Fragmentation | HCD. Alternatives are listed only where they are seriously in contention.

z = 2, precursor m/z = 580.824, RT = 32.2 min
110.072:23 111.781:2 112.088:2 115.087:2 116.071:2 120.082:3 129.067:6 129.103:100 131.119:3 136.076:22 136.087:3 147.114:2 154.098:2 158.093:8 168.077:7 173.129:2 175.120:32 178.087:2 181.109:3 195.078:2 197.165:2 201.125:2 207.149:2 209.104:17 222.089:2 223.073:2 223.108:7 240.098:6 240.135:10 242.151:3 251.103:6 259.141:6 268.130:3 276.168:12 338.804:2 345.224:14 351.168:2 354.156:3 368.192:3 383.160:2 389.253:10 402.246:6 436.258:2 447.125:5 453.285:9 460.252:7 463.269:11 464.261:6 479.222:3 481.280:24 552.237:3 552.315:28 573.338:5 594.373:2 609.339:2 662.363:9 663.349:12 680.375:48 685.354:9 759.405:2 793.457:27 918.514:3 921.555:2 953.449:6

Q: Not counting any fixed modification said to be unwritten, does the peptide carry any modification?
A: Yes. The peptide carries the following: cyclisation to pyroglutamate on the N-terminus.

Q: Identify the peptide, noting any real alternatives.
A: (-17.03)-QQKIQYIEK
ID confidence: 90%
Next best: nothing close

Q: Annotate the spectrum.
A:
- 147.114: y1
- 552.315: y4
- 680.375: y5
- 793.457: y6
- 921.555: y7
- 240.098: b2
- 368.192: b3
- 481.280: b4
- 609.339: b5
- 129.103: y1-H2O
- 662.363: y5-H2O
- 663.349: y5-NH3
- 222.089: b2-H2O
- 223.073: b2-NH3
- 351.168: b3-NH3
- 463.269: b4-H2O
- 464.261: b4-NH3
- 453.285: a4
- 136.076: Imm-Y

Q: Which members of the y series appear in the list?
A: y1, y4, y5, y6 and y7.